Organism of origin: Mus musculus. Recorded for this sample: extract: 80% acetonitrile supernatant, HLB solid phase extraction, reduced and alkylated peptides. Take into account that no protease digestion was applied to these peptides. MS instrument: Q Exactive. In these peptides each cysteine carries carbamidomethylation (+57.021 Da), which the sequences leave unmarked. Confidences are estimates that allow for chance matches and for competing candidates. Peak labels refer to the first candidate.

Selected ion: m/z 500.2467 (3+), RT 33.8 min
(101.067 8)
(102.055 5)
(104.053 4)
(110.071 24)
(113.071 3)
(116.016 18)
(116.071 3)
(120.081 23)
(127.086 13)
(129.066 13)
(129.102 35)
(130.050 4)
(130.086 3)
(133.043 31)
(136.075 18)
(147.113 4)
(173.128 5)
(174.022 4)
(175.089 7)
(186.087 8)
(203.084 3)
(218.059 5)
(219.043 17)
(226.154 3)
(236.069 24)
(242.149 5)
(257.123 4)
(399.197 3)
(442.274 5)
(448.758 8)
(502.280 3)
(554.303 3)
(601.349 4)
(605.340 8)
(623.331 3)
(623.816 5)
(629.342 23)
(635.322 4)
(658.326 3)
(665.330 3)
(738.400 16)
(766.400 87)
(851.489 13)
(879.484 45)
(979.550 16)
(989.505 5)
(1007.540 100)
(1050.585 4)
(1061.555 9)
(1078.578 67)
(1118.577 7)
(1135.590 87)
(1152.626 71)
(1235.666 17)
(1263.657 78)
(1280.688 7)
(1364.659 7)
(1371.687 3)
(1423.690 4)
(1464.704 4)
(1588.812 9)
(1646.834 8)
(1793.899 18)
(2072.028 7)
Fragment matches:
y(2) 236.069
b(5) 629.342
b(6) 766.400
b(7) 879.484
b(8) 1007.540
b(9) 1078.578
b(10) 1135.590
b(11) 1263.657
b(12) 1423.690
y(2)-H2O 218.059
b(9)-NH3 1061.555
b(10)-NH3 1118.577
b(11)-H2O^2+ 623.331
b(11)-NH3^2+ 623.816
a(5) 601.349
a(6) 738.400
a(7) 851.489
a(8) 979.550
a(9) 1050.585
a(11) 1235.666
int. AG 129.066
int. GQ 186.087
int. IQ 242.149
int. QAG 257.123
Imm-E 102.055
Imm-M 104.053
Imm-H 110.071
Imm-C(cam) 133.043
Peptide: MREIVHIQAGQCG 0.50; or MREIVHLQAGQCG 0.50
These differ only by I and L, which have the same mass.
Measured neutral mass: 1497.718 Da